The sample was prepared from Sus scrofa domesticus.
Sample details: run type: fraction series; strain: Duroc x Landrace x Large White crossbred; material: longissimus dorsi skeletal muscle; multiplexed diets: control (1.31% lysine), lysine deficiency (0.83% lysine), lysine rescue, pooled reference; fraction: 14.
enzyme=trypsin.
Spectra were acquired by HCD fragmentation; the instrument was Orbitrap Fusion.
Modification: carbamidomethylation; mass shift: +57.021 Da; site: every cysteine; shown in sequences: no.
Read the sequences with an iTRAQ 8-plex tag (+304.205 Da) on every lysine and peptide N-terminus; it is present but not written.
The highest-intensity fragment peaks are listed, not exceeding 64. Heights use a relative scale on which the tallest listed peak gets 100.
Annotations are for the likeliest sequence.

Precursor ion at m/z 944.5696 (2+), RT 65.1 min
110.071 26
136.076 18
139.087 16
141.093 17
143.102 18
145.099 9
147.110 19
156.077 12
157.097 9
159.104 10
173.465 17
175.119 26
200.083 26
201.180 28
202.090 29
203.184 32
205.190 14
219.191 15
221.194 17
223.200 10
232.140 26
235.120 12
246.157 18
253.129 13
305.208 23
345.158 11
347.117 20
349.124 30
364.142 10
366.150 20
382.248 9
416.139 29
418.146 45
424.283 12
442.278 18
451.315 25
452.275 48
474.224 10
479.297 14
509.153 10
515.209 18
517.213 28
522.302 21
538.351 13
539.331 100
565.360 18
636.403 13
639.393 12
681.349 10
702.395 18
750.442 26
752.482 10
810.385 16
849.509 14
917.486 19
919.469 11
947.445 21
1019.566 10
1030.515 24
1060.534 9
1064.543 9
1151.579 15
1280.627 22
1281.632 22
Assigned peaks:
451.32,y1
538.35,y2
639.39,y3
752.48,y4
452.28,b1
565.36,b2
636.40,b3
750.44,b4
849.51,b5
1019.57,b7-H2O
424.28,a1
Best match: FLANVSTVLTSK (99%)
Monoisotopic mass: 1887.1291 Da | Error: -2.3 ppm | Intensity explained: 16% | Bond coverage: 9 of 11 | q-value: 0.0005 | Stretches of unproven order: S6-V8